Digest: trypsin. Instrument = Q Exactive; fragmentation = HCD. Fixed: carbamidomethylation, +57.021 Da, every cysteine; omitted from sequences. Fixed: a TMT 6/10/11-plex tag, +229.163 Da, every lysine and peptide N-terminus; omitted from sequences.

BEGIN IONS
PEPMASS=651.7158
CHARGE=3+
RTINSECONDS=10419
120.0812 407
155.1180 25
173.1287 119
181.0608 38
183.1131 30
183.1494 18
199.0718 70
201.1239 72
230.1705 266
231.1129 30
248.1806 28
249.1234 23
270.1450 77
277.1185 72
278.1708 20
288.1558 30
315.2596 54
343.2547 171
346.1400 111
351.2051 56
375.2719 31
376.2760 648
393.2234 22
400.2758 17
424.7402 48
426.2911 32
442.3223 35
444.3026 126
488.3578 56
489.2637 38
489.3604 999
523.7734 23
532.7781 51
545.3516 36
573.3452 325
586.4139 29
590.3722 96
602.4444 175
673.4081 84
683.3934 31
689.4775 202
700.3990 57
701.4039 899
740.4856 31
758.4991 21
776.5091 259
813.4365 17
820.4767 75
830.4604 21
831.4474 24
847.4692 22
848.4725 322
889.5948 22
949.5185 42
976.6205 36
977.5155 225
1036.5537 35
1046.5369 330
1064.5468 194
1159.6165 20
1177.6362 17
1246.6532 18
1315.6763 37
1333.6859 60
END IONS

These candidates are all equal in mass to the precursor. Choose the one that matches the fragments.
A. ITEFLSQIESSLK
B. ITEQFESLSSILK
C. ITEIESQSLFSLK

B fits best. Count the b and y ions that match: 5 for A, 15 for B and 5 for C.

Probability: 99%
Annotation: y2 (489.3604), b4 (701.4039), y1 (376.2760), imm(F) (120.0812), b7-H2O (1046.5369), b3 (573.3452), b5 (848.4725), intact tag (230.1705), y5 (776.5091), b6 (977.5155), y4 (689.4775), b7 (1064.5468), y3 (602.4444), b1 (343.2547), b2 (444.3026), SL-CO internal (173.1287), a4 (673.4081), SLS-H2O internal (270.1450), a5 (820.4767), SL internal (201.1239), FE internal (277.1185), b10-H2O (1333.6859), a1 (315.2596), a6 (949.5185), y7 (976.6205), a3 (545.3516), a7 (1036.5537), b2-H2O (426.2911), b4-H2O (683.3934), SLS internal (288.1558), SL-H2O internal (183.1131), b5-NH3 (831.4474), FE-CO internal (249.1234), y6 (889.5948), y5-H2O (758.4991), b5-H2O (830.4604), b8-H2O (1159.6165), b9-H2O (1246.6532), b8 (1177.6362)